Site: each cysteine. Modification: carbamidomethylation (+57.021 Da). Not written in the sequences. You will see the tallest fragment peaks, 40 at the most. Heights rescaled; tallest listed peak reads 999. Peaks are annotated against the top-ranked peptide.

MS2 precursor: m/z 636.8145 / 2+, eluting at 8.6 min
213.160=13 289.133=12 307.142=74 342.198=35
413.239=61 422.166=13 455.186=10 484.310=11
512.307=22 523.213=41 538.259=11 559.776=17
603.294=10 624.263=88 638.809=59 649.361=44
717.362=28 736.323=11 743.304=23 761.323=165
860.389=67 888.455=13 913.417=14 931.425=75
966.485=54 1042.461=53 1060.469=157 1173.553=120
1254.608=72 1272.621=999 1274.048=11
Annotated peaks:
m/z 307.142: y2+
m/z 422.166: y3+
m/z 523.213: y4+
m/z 624.263: y5+
m/z 761.323: y6+
m/z 860.389: y7+
m/z 931.425: y8+
m/z 1060.469: y9+
m/z 1173.553: y10+
m/z 213.160: b2+
m/z 342.198: b3+
m/z 413.239: b4+
m/z 512.307: b5+
m/z 649.361: b6+
m/z 966.485: b9+
m/z 289.133: y2-H2O+
m/z 743.304: y6-H2O+
m/z 913.417: y8-H2O+
m/z 1042.461: y9-H2O+
m/z 484.310: a5+
m/z 1272.621: p+
m/z 455.186: HTTD internal
Proposed peptide: VLEAVHTTDCK (99%)
Modifications: only the fixed ones
Chemical formula: C53H89N15O19S
Monoisotopic mass: 1271.6180 Da
Explained intensity: 90%
Bonds covered: 9 of 10
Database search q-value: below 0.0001
Source protein: NADH:flavin oxidoreductase/NADH oxidase (Amuc_1951, B2UNP8)
Protein positions: 86-96
Organism: Akkermansia muciniphila
Observed mass: 1271.614 Da
Residues the ladder does not order: C10-K11

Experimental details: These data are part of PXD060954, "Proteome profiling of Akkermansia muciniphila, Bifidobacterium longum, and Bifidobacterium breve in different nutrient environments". Sample organism: Akkermansia muciniphila ATCC BAA-835. Recorded for this sample: strain: ATCC BAA-835; treatment: monoculture; medium: BHI base medium; material: cell pellet; time: 24 h. The peptides come from proteins digested with trypsin. Tandem mass spectra were obtained on timsTOF Pro.